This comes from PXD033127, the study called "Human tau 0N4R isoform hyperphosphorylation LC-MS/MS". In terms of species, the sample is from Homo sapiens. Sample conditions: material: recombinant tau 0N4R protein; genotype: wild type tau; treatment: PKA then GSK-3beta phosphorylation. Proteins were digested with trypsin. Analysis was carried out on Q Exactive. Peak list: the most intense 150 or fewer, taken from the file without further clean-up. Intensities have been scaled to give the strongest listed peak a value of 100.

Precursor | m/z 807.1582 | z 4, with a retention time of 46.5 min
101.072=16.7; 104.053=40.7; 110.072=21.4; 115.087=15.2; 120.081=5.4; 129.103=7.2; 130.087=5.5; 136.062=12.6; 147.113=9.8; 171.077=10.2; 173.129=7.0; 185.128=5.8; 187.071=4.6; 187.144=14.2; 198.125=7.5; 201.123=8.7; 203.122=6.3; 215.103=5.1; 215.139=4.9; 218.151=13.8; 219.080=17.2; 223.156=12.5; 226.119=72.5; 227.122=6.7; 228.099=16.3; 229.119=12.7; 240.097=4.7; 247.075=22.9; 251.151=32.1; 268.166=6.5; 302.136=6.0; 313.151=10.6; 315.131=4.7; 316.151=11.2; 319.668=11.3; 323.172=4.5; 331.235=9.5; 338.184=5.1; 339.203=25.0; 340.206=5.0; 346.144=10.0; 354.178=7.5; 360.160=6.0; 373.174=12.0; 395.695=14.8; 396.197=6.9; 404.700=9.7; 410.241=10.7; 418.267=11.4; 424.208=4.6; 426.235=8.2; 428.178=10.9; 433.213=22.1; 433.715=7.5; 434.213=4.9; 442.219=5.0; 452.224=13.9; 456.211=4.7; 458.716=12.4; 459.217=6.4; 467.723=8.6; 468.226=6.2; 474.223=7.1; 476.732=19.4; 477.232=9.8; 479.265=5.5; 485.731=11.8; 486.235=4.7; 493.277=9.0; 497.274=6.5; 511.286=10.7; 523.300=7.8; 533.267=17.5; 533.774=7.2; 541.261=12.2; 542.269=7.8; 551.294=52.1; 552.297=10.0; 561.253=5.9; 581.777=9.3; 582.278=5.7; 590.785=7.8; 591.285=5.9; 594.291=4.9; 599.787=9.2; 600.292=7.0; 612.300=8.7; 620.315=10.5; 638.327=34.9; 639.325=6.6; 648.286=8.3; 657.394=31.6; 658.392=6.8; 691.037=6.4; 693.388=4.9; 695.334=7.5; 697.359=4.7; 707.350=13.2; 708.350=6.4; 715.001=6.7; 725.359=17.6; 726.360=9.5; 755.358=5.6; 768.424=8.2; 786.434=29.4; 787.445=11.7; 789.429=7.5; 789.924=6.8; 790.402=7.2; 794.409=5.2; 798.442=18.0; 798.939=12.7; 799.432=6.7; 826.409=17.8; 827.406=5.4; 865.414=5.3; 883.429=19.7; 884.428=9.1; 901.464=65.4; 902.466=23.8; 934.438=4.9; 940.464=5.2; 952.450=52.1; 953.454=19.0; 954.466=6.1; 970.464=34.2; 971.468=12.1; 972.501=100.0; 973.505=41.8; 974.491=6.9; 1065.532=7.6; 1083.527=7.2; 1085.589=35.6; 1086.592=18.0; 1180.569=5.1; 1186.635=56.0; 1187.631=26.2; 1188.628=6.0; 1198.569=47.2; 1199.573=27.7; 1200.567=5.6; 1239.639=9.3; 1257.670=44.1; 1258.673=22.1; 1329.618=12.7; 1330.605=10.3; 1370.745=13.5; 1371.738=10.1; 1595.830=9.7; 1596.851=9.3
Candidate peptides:
* HLSNVSSTGSIDMVDSPQLATLADEVS[Dehydrated]ASLAK, 0.80
* HLSNVSSTGSIDMVDSPQLATLADEVSAS[Dehydrated]LAK, 0.05
Positional isomers that this scan does not fully resolve.
Peak assignments, taking the likeliest candidate:
y10: 972.501
int(PQ): 226.119
y9: 901.464
y12: 1186.635
b5: 551.294
b10-H2O: 952.450
b12: 1198.569
y13: 1257.670
y10 M+1: 973.505
Imm-M: 104.053
y11: 1085.589
b6: 638.327
b10: 970.464
b2: 251.151
y7: 657.394
y8: 786.434
b12 M+1: 1199.573
y12 M+1: 1187.631
int(PQL): 339.203
y9 M+1: 902.466
int(DM): 247.075
b9-H2O²⁺: 433.213
y13 M+1: 1258.673
Imm-H: 110.072
b9: 883.429
b10-H2O²⁺: 476.732
b10-H2O M+1: 953.454
y16²⁺: 798.442
y11 M+1: 1086.592
b8: 826.409
b7: 725.359
b11-H2O²⁺: 533.267
int(DM-CO): 219.080
Imm-Q: 101.072
int(S[Dehydrated]AS): 228.099
int(TL-CO): 187.144
b4: 452.224
y2: 218.151
y14: 1370.745
b7-H2O: 707.350
int(ID): 229.119
b13: 1329.618
y16²⁺ M+1: 798.939
a2: 223.156
b10 M+1: 971.468
int(GSID): 373.174
b10²⁺: 485.731
y4: 418.267
b6²⁺: 319.668
int(SID): 316.151
int(DSPQ): 428.178
int(PQLAT): 511.286
int(PQLA): 410.241
int(SPQ): 313.151
b6-H2O: 620.315
y14 M+1: 1371.738
int(DMV): 346.144
b5 M+1: 552.297
y1: 147.113
b10-H2O²⁺ M+1: 477.232
b8-H2O²⁺: 404.700
b7 M+1: 726.360
y3: 331.235
b12²⁺: 599.787
b9 M+1: 884.428
y2-NH3: 201.123
y8-H2O: 768.424
int(SPQL): 426.235
a5: 523.300
b12-H2O²⁺: 590.785
b11-H2O: 1065.532
b7-H2O²⁺: 354.178
b9-H2O²⁺ M+1: 433.715
int(PQ-CO): 198.125
y16-H2O²⁺: 789.429
y1-H2O: 129.103
b12²⁺ M+1: 600.292
y7 M+1: 658.392
y16-H2O²⁺ M+1: 789.924
int(PQ) M+1: 227.122
b6 M+1: 639.325
b7-H2O M+1: 708.350
b10-H2O M+2: 954.466
y12 M+2: 1188.628
int(IDM): 360.160
int(VDS): 302.136
b12-H2O²⁺ M+1: 591.285
int(LA): 185.128
b12 M+2: 1200.567
y1-NH3: 130.087
b8 M+1: 827.406
b9-H2O: 865.414
b3: 338.184
int(VD): 215.103
b12-H2O: 1180.569
b9²⁺: 442.219
int(PQL) M+1: 340.206
int(TL): 215.139
b9-H2O²⁺ M+2: 434.213
b10²⁺ M+1: 486.235
a7: 697.359
int(AD): 187.071